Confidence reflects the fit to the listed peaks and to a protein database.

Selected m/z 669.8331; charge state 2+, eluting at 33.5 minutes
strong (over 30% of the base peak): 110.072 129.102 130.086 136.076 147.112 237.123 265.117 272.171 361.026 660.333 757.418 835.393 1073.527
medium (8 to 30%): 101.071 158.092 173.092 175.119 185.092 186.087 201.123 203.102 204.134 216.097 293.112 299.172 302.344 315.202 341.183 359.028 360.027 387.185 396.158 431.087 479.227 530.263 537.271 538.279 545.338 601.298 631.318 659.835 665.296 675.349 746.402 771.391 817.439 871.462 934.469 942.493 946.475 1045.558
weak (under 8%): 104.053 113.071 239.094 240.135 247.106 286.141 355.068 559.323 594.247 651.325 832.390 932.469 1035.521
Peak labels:
- imm(Q), 101.071
- imm(M), 104.053
- y1-H2O, 129.102
- y1-NH3, 130.086
- y1, 147.112
- b2-H2O, 185.092
- b2, 203.102
- b3-H2O, 286.141
- b4-H2O, 387.185
- y4, 479.227
- y5, 594.247
- y6, 665.296
- y8, 835.393
- y9, 934.469
- y10, 1035.521
Sequence: TTTTVGLADGM(+15.99)QK
Conf.: 0.99
Other candidates: none close
Modified residues: oxidation on M11 | Elemental formula: C54H95N15O22S | Calculated mass: 1337.6497 Da | Backbone bonds with an ion: 8 of 12 | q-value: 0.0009 | Precursor neutral mass: 1337.652 Da

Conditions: The protease here was trypsin.